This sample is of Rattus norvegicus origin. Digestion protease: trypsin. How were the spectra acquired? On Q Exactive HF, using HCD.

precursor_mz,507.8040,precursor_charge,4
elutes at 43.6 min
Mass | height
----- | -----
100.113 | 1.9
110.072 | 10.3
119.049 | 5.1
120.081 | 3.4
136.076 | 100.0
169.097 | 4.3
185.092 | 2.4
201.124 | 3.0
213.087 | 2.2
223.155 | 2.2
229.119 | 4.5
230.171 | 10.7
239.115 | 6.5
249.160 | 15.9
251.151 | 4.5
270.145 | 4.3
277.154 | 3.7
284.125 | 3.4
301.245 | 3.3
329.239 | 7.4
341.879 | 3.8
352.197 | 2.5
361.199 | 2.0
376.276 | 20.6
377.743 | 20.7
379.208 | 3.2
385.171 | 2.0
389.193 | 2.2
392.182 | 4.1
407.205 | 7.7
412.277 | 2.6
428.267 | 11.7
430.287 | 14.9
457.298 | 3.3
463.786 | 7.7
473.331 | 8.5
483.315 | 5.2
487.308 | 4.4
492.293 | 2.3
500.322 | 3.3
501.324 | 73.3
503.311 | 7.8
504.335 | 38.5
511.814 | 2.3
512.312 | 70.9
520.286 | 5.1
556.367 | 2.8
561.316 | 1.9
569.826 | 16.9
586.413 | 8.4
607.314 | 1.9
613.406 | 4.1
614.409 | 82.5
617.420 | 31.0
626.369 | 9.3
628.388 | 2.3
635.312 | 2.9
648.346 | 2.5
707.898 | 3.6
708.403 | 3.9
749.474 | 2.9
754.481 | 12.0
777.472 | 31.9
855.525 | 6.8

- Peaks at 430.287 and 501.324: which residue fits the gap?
  Observed difference: 71.037. Matching residue: alanine (A). Residue mass: 71.037.

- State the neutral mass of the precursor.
  That works out to 2027.187 Da: (m/z − 1.00728) × 4.

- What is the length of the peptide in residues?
  Length: 14 residues.

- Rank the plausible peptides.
  [TMT6plex]-VTAIYIDPATHLQK[TMT6plex]
Estimated confidence: 99%
Not ruled out: none

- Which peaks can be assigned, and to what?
  110.072 = H immonium, 136.076 = Y immonium, 169.097 = int PA, 185.092 = int DP-CO, 201.124 = int ID-CO, 213.087 = int DP, 223.155 = int HL-CO, 229.119 = int ID, 230.171 = cleaved tag, 239.115 = int TH, 249.160 = int IY-CO, 251.151 = int HL, 270.145 = int PAT, 277.154 = int IY, 284.125 = int DPA, 301.245 = a(1), 329.239 = b(1), 341.879 = y(7)(3+), 352.197 = int THL, 376.276 = y(1), 377.743 = y(4)(2+), 379.208 = int HLQ, 385.171 = int DPAT, 392.182 = int YID, 407.205 = int PATH, 412.277 = b(2)-H2O, 428.267 = y(5)(2+), 430.287 = b(2), 463.786 = y(6)(2+), 473.331 = a(3), 483.315 = b(3)-H2O, 487.308 = y(2)-NH3, 501.324 = b(3), 503.311 = y(7)-H2O(2+), 504.335 = y(2), 512.312 = y(7)(2+), 520.286 = int PATHL, 561.316 = y(8)-NH3(2+), 569.826 = y(8)(2+), 586.413 = a(4), 614.409 = b(4), 617.420 = y(3), 626.369 = y(9)(2+), 648.346 = int PATHLQ, 707.898 = y(10)(2+), 708.403 = y(10)(2+)+i, 749.474 = a(5), 754.481 = y(4), 777.472 = b(5), 855.525 = y(5)

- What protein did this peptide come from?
  Fatty acid synthase (Fasn, P12785), residues 1053 to 1066.

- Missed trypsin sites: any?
  Missed cleavages: none.